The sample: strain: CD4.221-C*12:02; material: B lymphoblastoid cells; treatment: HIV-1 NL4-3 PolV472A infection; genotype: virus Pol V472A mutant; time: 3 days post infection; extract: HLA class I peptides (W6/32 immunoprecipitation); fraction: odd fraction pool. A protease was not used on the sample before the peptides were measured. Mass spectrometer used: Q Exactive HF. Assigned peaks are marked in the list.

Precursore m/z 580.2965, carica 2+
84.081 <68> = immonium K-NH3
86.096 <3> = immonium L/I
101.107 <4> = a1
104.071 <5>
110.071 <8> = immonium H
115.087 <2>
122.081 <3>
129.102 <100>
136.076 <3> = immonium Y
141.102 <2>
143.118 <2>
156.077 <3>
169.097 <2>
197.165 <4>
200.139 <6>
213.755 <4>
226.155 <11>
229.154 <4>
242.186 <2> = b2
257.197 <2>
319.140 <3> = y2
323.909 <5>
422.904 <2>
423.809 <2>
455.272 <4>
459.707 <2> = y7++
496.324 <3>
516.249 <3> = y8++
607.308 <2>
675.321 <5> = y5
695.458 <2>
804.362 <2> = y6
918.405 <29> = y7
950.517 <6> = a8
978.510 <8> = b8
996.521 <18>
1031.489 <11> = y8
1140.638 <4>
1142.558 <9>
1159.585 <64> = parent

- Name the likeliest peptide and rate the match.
  KINEAREHY
Match confidence: 0.99

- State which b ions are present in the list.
  b2 and b8.